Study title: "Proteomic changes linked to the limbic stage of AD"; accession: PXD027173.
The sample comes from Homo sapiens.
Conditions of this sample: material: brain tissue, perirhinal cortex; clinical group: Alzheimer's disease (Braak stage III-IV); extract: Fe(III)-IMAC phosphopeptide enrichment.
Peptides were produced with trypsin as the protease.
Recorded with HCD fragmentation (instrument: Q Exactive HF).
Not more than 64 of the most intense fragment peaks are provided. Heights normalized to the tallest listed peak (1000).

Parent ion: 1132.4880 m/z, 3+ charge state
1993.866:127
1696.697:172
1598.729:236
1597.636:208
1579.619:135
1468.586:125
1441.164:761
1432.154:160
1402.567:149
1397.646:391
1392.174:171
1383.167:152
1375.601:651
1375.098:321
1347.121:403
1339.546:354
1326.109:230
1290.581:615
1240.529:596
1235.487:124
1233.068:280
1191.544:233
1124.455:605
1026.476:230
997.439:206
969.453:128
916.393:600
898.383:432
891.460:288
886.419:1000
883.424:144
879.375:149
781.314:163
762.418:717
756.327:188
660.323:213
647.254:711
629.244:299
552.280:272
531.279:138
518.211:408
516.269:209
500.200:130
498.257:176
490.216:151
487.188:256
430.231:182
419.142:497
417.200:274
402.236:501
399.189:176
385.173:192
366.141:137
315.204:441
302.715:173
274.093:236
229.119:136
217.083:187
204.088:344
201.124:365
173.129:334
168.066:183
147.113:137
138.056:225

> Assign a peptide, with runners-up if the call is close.
1. DTSDVEPTAPMEEPTVVEESQGT(ph)PEEESPAK 0.99

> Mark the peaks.
y8 (886.419), b6 (647.254), y25²⁺ 13C (1375.601), y10 (1124.455), b9 (916.393), y22²⁺ (1240.529), y4 (402.236), b4 (419.142), y3 (315.204), y16²⁺ (898.383), b5 (518.211), y2-NH3 (201.124), y12 (1339.546), y25²⁺ (1375.098), b6-H2O (629.244), internal PMEE (487.188), y15-H3PO4 (1598.729), y22-H3PO4²⁺ (1191.544), y25-H3PO4²⁺ (1326.109), y10-H3PO4 (1026.476), y6 (660.323), y14 (1597.636), y18²⁺ (997.439), internal ESPA (385.173), b2 (217.083), internal EPTA (399.189), y15 (1696.697), a5 (490.216), b13 (1402.567), y5 (531.279), y1 (147.113), internal VE (229.119), y14-H2O (1579.619), b5-H2O (500.200), y9-H3PO4 (969.453), y18 (1993.866), y13 (1468.586), y11-NH3 (1235.487)

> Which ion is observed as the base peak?
The peak at m/z 886.419 belongs to y8, i.e. the last 8 residues (PEEESPAK), charge 1+.

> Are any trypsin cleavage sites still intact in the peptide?
No site was missed.

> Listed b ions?
b2, b4, b5, b6, b9 and b13.